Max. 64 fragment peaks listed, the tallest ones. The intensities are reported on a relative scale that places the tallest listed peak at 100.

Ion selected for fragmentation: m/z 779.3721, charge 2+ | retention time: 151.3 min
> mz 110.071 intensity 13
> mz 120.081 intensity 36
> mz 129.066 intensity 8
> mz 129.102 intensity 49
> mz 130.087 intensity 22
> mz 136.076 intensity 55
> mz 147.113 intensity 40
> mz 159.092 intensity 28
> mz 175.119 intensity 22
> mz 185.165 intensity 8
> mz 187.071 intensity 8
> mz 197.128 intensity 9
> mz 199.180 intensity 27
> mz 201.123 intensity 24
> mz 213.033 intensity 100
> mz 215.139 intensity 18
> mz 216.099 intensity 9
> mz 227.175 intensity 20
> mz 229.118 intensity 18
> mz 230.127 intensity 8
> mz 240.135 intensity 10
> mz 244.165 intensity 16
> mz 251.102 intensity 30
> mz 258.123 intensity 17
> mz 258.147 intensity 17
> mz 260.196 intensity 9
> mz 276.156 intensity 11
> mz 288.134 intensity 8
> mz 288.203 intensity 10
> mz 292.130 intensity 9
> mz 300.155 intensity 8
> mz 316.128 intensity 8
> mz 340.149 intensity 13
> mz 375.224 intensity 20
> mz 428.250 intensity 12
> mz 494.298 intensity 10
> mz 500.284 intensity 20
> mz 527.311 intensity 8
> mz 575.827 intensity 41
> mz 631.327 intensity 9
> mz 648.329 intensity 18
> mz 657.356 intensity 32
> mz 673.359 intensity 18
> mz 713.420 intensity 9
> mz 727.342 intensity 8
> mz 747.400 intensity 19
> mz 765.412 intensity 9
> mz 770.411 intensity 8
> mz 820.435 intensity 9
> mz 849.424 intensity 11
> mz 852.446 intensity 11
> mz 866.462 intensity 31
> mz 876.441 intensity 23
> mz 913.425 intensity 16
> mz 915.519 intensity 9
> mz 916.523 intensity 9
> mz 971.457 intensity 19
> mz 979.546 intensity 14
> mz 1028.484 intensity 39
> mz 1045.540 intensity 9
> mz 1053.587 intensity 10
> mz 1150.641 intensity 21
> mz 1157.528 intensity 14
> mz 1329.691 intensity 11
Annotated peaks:
y1 +R	175.119
y4 +PVE	500.284
y5 +M	631.327
y8 +PNE	971.457
y9 +G	1028.484
y10 +E	1157.528
b2 +IT	215.139
b2-H2O	197.128
immonium W	159.092
First choice: ITWEGPNEMPVER
Estimated confidence: 0.90
Modified residues: none; Calculated monoisotopic mass: 1556.7293 Da; Intensity explained: 15%; Protein match: Serotransferrin (tfa, B8JL43); Protein positions: 146-158; Organism: Danio rerio; Precursor neutral mass: 1556.730 Da; Order taken from the database: I1-T2, P6-E8, P10-E12

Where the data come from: Sample source (organism): Danio rerio. Experimental condition: material: whole brain homogenate. Proteolysis was carried out with trypsin. Mass spectrometer used: Q Exactive.